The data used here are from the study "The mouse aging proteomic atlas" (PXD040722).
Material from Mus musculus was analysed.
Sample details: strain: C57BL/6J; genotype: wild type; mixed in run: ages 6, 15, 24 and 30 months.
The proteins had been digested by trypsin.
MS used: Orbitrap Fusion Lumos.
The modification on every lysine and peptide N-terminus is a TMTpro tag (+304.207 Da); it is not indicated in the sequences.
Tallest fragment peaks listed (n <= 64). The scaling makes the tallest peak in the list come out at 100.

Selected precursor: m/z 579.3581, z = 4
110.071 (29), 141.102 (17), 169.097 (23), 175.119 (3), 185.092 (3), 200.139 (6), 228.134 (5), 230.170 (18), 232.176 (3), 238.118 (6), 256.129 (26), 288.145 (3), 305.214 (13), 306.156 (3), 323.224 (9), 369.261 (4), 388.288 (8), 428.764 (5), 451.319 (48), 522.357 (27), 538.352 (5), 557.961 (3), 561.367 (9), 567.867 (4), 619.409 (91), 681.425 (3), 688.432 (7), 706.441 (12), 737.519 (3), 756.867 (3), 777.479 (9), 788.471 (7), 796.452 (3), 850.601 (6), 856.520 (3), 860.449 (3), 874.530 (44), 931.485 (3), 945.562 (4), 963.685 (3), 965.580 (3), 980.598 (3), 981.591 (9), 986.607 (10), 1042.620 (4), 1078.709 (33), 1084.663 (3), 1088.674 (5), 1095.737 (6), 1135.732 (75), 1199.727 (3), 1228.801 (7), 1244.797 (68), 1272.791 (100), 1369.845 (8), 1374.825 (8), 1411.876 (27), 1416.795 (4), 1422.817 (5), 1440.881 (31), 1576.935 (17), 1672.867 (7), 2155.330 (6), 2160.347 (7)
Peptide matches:
* KLLDGHPAPASPAK - almost certain
Chemical formula: C87[13C]21H179N21[15N]6O27; Error: +1.8 ppm; Share of listed intensity explained: 75%; Cleavages seen: 13 of 13; Protein: Transmembrane protein 176B (Tmem176b, Q9R1Q6); Location: 243-256; Stretches of unproven order: none
Annotated peaks: [(1272.79, "b6+"), (619.41, "y3+"), (1135.73, "b5+"), (1244.80, "a6+"), (451.32, "y1+"), (874.53, "y6+"), (1078.71, "b4+"), (1440.88, "b8+"), (110.07, "imm(H)"), (522.36, "y2+"), (256.13, "internal PAS"), (169.10, "internal PA"), (141.10, "internal PA-CO"), (305.21, "cleaved tag"), (706.44, "y4+"), (777.48, "y5+"), (1369.85, "b7+"), (688.43, "y4-H2O+"), (850.60, "b2+"), (238.12, "internal PAS-H2O"), (428.76, "y6-H2O++"), (369.26, "b1++"), (1042.62, "y8+"), (945.56, "y7+"), (737.52, "b1+"), (963.69, "b3+"), (306.16, "internal HPA"), (856.52, "y6-H2O+"), (185.09, "internal SP")]